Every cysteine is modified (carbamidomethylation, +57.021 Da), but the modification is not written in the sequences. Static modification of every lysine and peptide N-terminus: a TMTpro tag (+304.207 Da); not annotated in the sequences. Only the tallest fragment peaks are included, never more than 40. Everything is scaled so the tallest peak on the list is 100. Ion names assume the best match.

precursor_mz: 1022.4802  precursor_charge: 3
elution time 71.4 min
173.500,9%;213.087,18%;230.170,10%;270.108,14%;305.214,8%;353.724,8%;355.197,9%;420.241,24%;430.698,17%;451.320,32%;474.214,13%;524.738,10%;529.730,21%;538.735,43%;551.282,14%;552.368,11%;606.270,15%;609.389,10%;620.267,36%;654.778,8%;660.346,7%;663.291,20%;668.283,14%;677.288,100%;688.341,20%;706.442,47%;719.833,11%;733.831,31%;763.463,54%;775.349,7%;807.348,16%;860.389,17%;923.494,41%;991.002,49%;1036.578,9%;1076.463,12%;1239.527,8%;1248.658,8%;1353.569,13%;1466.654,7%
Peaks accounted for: 213.087 PD internal, 270.108 GPD internal, 305.214 cleaved tag, 353.724 y4²⁺, 420.241 b1, 430.698 b5²⁺, 451.320 y1, 474.214 b6²⁺, 529.730 b7-H2O²⁺, 538.735 b7²⁺, 551.282 b2, 552.368 y2, 609.389 y3, 620.267 b8²⁺, 660.346 a3, 668.283 b9-H2O²⁺, 677.288 b9²⁺, 688.341 b3, 706.442 y4, 733.831 b10²⁺, 763.463 y5, 807.348 b11²⁺, 860.389 b5, 923.494 y6, 1036.578 y7, 1076.463 b7, 1239.527 b8, 1248.658 y9, 1353.569 b9, 1466.654 b10
Putative peptide: DMHGDSEYNIM(+15.99)FGPDICGPGTK
Confidence: 99%
Modified residues: oxidation on M11
Elemental formula: C119[13C]14H203N29[15N]4O43S3
Calculated mass: 3064.4226 Da
Precursor error: -1.2 ppm
Organism: Rattus norvegicus
Measured neutral mass: 3064.419 Da
Order taken from the database: G4-D5, F12-G13, P14-D15

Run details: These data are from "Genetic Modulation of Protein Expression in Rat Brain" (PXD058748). Source organism: Rattus norvegicus. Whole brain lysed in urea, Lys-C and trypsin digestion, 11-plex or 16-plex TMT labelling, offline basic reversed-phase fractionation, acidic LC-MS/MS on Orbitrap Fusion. Protease for the digest: trypsin. Mass spectrometer: Orbitrap Fusion. Fragmentation method: HCD.